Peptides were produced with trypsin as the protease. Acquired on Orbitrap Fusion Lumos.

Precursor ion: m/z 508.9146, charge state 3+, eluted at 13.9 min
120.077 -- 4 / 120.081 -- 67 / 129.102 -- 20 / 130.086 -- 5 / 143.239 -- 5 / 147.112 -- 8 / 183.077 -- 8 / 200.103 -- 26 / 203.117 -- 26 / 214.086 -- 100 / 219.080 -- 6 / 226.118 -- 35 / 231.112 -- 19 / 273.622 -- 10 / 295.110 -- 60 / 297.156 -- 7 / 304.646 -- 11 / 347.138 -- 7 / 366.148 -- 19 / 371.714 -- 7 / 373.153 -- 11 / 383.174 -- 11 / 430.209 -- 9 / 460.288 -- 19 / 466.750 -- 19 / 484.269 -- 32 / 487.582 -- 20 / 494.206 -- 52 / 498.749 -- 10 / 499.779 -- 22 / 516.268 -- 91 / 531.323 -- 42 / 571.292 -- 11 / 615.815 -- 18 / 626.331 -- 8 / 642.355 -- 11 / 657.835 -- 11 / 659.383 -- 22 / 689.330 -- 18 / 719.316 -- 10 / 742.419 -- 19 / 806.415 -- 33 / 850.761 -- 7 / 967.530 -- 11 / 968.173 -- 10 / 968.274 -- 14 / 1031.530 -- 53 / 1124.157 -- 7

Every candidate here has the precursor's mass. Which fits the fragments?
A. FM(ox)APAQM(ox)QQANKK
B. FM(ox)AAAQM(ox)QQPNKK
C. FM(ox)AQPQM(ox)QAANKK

Choice C, FM(ox)AQPQM(ox)QAANKK. The matched b and y ions number 6 for A, 7 for B and 13 for C.

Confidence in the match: 99%
Fragment assignments:
147.11: y(1)
460.29: y(4)
531.32: y(5)
659.38: y(6)
806.42: y(7)
1031.53: y(9)
516.27: y(9)++
615.82: y(11)++
689.33: y(12)++
295.11: b(2)
366.15: b(3)
494.21: b(4)
719.32: b(6)
129.10: y(1)-H2O
130.09: y(1)-NH3
642.36: y(6)-NH3
742.42: y(7)-CH4SO
967.53: y(9)-CH4SO
484.27: y(9)-CH4SO++
231.11: b(2)-CH4SO
430.21: b(4)-CH4SO
487.58: precursor-CH4SO+++
200.10: internal AQ
219.08: internal M(ox)A
226.12: internal QP
297.16: internal AQP
347.14: internal M(ox)AQ
373.15: internal PQM(ox)
120.08: immonium F